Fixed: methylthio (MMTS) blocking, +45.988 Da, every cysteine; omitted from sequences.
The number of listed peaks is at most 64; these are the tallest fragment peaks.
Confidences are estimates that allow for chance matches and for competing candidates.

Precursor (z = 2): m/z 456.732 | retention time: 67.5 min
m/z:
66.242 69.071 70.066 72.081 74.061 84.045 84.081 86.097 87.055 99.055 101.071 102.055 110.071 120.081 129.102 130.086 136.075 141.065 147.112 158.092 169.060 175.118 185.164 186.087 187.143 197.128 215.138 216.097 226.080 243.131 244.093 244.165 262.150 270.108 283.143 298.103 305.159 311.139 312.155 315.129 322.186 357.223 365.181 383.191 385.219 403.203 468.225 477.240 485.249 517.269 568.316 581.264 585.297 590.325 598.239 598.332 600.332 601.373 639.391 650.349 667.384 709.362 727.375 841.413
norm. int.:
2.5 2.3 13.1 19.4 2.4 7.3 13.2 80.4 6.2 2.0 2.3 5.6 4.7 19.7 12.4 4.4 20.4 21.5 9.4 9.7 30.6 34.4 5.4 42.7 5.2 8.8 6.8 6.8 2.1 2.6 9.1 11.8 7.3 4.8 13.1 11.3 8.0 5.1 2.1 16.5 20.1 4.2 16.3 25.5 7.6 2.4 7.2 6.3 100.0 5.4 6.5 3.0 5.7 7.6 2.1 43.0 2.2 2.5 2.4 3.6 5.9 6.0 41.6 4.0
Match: ANEIYFR
Assignment confidence: 99%
Elemental formula: C42H61N11O12; Matched intensity: 68%; Taxon: Saccharomyces cerevisiae
Matched peaks: 485.25 -> y3, 86.10 -> imm(L/I), 598.33 -> y4, 186.09 -> b2, 727.38 -> y5, 175.12 -> y1, 169.06 -> b2-NH3, 136.08 -> imm(Y), 322.19 -> y2, 120.08 -> imm(F), 315.13 -> b3, 283.14 -> internal YF-CO, 298.10 -> b3-NH3, 158.09 -> a2, 244.09 -> internal NE, 305.16 -> y2-NH3, 84.05 -> imm(E-H2O), 468.23 -> y3-NH3, 215.14 -> internal EI-CO, 216.10 -> internal NE-CO, 87.06 -> imm(N), 709.36 -> y5-H2O, 102.06 -> imm(E), 311.14 -> internal YF, 841.41 -> y6, 243.13 -> internal EI, 226.08 -> internal NE-H2O

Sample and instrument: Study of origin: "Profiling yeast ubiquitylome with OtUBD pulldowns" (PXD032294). The origin of the sample is Saccharomyces cerevisiae. Digestion was done with trypsin. Note that the instrument was Q Exactive.